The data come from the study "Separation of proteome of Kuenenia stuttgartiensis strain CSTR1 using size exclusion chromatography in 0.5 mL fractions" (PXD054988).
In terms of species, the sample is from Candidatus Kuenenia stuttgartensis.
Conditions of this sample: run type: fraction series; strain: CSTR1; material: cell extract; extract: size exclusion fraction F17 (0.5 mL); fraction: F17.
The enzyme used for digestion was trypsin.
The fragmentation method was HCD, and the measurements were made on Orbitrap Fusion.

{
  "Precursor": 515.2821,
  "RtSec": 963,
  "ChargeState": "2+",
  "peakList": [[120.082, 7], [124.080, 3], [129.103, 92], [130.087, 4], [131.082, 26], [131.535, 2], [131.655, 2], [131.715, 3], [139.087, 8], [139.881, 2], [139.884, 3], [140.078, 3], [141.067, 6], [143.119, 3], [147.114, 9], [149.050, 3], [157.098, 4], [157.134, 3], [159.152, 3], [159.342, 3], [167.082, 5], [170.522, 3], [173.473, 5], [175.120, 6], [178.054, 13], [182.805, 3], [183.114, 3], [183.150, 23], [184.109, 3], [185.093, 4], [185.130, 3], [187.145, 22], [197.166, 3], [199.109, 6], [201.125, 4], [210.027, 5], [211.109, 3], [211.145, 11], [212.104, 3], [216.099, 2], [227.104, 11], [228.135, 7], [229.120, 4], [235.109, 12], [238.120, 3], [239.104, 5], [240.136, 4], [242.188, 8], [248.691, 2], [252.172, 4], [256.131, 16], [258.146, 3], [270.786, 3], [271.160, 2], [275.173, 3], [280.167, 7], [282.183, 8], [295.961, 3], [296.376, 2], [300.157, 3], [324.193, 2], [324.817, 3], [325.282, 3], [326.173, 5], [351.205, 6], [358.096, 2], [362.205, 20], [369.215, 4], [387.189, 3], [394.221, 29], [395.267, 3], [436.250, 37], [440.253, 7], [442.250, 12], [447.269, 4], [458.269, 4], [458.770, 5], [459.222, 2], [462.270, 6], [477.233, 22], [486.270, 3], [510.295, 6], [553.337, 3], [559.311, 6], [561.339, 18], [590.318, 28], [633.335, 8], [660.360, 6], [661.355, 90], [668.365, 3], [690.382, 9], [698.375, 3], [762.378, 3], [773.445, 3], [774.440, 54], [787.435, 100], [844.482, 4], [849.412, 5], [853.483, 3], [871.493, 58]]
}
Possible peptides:
1) (+57.02)-TPIAIDSQK (0.80)
Observed mass: 1028.550 Da
Peak identities:
- y1-H2O, 129.103
- y1-NH3, 130.087
- a1, 131.082
- y1, 147.114
- a2, 228.135
- b2-H2O, 238.120
- b2, 256.131
- y2-NH3, 258.146
- y2, 275.173
- int(PIA), 282.183
- int(AID), 300.157
- b3-H2O, 351.205
- y3, 362.205
- b3, 369.215
- int(AIDS), 387.189
- int(PIAI), 395.267
- y8²⁺, 436.250
- b4, 440.253
- y4-H2O, 459.222
- y4, 477.233
- int(PIAID), 510.295
- b5, 553.337
- y5, 590.318
- y6, 661.355
- b6, 668.365
- y7, 774.440
- y8-H2O, 853.483
- y8, 871.493